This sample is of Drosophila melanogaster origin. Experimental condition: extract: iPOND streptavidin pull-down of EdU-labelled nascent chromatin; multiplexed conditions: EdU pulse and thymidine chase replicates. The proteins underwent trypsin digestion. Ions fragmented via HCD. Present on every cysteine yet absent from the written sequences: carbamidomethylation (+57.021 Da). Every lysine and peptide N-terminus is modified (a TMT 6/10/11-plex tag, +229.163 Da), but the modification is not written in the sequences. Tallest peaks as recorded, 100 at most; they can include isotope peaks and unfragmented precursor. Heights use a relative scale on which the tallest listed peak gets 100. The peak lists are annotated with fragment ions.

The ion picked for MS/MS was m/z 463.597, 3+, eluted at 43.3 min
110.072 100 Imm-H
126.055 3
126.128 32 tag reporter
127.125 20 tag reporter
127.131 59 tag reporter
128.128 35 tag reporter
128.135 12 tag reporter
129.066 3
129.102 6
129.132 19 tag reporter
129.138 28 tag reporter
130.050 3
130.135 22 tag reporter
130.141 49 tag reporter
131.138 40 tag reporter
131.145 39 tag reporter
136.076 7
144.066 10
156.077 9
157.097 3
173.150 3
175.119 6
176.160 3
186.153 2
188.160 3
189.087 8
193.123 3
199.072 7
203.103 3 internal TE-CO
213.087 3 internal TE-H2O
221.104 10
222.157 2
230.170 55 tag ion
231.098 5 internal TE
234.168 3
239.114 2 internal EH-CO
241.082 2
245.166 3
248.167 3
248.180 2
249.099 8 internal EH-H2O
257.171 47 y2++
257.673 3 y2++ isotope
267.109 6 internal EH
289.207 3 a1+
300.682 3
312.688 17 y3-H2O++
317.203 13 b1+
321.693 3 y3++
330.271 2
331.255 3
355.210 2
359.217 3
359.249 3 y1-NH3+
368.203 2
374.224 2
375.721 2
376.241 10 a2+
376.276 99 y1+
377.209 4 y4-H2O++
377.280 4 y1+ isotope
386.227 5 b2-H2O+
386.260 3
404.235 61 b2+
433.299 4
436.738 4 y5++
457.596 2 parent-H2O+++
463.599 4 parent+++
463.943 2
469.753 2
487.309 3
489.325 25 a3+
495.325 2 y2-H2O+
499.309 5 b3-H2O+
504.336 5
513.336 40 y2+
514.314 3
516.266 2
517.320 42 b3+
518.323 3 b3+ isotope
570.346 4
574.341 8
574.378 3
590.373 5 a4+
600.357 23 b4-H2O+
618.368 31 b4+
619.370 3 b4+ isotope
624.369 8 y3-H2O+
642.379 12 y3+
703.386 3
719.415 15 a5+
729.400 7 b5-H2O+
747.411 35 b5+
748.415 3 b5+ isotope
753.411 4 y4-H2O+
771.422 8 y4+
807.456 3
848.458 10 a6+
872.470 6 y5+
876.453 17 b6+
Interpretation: SSITEEHK
Certainty: very high
Next best: n/a
Modifications: only the fixed ones; Calculated mass: 1387.7713 Da; Matched intensity: 87%; Backbone bonds with an ion: 7 of 7; Precursor neutral mass: 1387.769 Da; Order taken from the database: none